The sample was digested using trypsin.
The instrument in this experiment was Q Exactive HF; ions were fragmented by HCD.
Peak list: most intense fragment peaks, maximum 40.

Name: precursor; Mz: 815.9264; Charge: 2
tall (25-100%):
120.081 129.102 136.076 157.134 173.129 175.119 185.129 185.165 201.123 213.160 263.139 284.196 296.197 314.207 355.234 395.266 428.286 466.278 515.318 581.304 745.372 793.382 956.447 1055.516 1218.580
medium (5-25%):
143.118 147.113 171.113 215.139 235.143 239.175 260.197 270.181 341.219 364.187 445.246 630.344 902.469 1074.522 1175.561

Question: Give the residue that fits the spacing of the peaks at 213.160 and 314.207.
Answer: Taking the difference yields 101.047, in agreement with threonine (T), residue mass 101.048.

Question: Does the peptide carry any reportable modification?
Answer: Nope.

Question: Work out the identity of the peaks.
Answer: 175.119: y1 +R | 466.278: y3 +KY | 581.304: y4 +D | 793.382: y6 +PD | 956.447: y7 +Y | 1055.516: y8 +V | 1218.580: y9 +Y | 213.160: b2 +VL | 314.207: b3 +T | 296.197: b3-H2O | 395.266: b4-H2O | 185.165: a2 | 173.129: TV-CO internal | 201.123: TV internal | 215.139: LT internal | 235.143: VY-CO internal | 263.139: VY internal | 364.187: TVY internal | 136.076: immonium Y

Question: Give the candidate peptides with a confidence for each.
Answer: VLTVYVYPDDKYR
Posterior probability: 99%

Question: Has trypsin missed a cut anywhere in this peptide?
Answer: Yes, 1: after K11.

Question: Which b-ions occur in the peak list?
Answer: b2 and b3.

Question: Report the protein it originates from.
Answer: Delta-1-pyrroline-5-carboxylate dehydrogenase, mitochondrial (Aldh4a1, Q8CHT0), residues 451 to 463.